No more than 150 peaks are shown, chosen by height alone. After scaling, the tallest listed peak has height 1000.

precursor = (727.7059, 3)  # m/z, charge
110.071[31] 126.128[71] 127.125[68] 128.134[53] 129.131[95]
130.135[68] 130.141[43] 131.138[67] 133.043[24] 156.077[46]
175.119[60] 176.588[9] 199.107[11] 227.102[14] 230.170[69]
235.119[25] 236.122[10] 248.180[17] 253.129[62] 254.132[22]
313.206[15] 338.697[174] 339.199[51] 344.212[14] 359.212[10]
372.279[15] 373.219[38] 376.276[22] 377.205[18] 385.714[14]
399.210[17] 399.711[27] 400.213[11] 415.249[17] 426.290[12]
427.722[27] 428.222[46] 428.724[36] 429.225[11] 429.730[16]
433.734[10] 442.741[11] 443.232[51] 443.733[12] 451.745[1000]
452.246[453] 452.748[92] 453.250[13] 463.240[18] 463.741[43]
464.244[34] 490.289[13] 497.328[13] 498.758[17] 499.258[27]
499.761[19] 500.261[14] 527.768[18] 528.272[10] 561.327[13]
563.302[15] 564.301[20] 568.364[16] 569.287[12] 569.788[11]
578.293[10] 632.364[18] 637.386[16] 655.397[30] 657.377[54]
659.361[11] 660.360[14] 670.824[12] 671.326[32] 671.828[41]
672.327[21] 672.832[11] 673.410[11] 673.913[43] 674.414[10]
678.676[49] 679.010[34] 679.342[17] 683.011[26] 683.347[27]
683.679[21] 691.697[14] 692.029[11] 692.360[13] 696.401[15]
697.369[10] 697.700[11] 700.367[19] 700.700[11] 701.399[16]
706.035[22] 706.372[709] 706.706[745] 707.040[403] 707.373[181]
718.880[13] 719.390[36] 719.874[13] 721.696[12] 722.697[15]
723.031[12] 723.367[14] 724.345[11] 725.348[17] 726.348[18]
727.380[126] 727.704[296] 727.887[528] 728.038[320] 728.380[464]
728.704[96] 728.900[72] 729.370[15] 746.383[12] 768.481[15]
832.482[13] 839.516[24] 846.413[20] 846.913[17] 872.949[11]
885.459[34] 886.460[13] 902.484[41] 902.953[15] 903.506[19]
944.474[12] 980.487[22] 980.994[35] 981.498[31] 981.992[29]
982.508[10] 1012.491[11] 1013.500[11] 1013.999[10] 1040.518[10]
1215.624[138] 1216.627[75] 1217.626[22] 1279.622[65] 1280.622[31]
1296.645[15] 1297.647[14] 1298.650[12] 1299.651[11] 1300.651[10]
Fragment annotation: 175.119 = y1+, 373.219 = y3+, 338.697 = y5++, 902.484 = y7+, 451.745 = y7++, 846.413 = y15++, 902.953 = y16++, 377.205 = b1+, 490.289 = b2+, 561.327 = b3+, 632.364 = b4+, 719.390 = b5+, 832.482 = b6+, 1279.622 = b10+, 659.361 = y5-NH3+, 885.459 = y7-NH3+, 442.741 = y7-H2O++, 443.232 = y7-NH3++, 426.290 = b2-CH4SO+, 497.328 = b3-CH4SO+, 568.364 = b4-CH4SO+, 655.397 = b5-CH4SO+, 768.481 = b6-CH4SO+, 839.516 = b7-CH4SO+, 1215.624 = b10-CH4SO+, 944.474 = b15-H2O++, 706.372 = p-CH4SO+++, 727.704 = p+++, 199.107 = int. PT, 227.102 = int. PE, 133.043 = imm(C(cam)), 230.170 = cleaved tag, 126.128 = reporter, 127.125 = reporter, 128.134 = reporter, 129.131 = reporter, 130.135 = reporter, 130.141 = reporter, 131.138 = reporter, 339.199 = y5++ iso1, 443.733 = y7-NH3++ iso1, 452.246 = y7++ iso1, 452.748 = y7++ iso2, 453.250 = y7++ iso3, 706.706 = p-CH4SO+++ iso1, 707.040 = p-CH4SO+++ iso2, 707.373 = p-CH4SO+++ iso3, 728.038 = p+++ iso1, 846.913 = y15++ iso1, 886.460 = y7-NH3+ iso1, 1216.627 = b10-CH4SO+ iso1, 1217.626 = b10-CH4SO+ iso2, 1280.622 = b10+ iso1
Candidates, best first:
#1 (tmt)-M(ox)LAASIAC(cam)TDPEFRPTR, 99%
Mods: a TMT 6/10/11-plex tag on the N-terminus, oxidation on M1 and carbamidomethylation on C8
Error: +1.7 ppm
Backbone bonds with an ion: 10 of 16
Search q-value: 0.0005
Protein match: Aldehyde ferredoxin oxidoreductase (DQK91_14670, A0A6P1ZDK1)
Protein positions: 169-185
Species: Oceanidesulfovibrio marinus
Measured neutral mass: 2180.096 Da
Order not fixed by the main ion series: A7-D10, P11-E12, F13-R14, P15-T16

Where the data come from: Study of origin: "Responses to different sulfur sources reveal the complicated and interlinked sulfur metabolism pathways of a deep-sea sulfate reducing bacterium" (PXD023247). The sample was taken from Oceanidesulfovibrio marinus. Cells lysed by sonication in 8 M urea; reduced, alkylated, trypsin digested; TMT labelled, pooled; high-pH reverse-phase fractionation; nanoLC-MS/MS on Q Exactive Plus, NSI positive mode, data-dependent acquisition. Sample conditions: run type: fraction series; strain: CS1; material: cells. The protease used was trypsin. Instrument and fragmentation method: Q Exactive Plus, HCD.